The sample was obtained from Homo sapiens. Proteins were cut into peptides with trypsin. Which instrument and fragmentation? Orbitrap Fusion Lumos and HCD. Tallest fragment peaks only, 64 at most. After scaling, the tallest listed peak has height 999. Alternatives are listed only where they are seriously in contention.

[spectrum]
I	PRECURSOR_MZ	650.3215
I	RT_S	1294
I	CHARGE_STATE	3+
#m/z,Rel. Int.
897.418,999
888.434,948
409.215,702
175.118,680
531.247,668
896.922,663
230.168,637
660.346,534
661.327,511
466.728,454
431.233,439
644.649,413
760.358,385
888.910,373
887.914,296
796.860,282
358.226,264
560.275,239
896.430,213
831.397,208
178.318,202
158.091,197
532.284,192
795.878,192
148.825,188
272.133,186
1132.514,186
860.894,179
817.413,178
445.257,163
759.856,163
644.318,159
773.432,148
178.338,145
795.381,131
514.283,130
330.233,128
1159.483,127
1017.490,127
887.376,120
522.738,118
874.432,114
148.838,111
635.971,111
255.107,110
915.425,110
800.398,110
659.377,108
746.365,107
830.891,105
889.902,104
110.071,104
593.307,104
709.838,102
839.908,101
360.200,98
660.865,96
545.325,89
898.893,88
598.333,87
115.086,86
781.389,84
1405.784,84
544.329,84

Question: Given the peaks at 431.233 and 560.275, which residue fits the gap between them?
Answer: The gap amounts to 129.042; the matching residue is glutamate (E) at residue mass 129.043.

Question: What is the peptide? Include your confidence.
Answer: [TMT6plex]-QSSQLDEDRTEAANR
Match probability: 99%

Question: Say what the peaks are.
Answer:
| m/z | ion |
|---|---|
| 175.118 | y1 |
| 360.200 | y3 |
| 431.233 | y4 |
| 560.275 | y5 |
| 661.327 | y6 |
| 817.413 | y7 |
| 409.215 | y7(2+) |
| 466.728 | y8(2+) |
| 531.247 | y9(2+) |
| 358.226 | b1 |
| 445.257 | b2 |
| 532.284 | b3 |
| 660.346 | b4 |
| 773.432 | b5 |
| 1017.490 | b7 |
| 1132.514 | b8 |
| 759.856 | b11(2+) |
| 795.381 | b12(2+) |
| 830.891 | b13(2+) |
| 887.914 | b14(2+) |
| 158.091 | y1-17 |
| 272.133 | y2-17 |
| 800.398 | y7-17 |
| 915.425 | y8-17 |
| 522.738 | y9-17(2+) |
| 1159.483 | y10-17 |
| 514.283 | b3-18 |
| 330.233 | a1 |
| 644.318 | parent-18(3+) |
| 644.649 | parent-17(3+) |
| 230.168 | whole tag |
| 795.878 | b12(2+) isotope |
| 831.397 | b13(2+) isotope |

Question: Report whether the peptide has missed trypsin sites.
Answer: Uncut after R9; total 1.

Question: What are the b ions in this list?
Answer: b1, b2, b3, b4, b5, b7, b8, b11, b12, b13 and b14.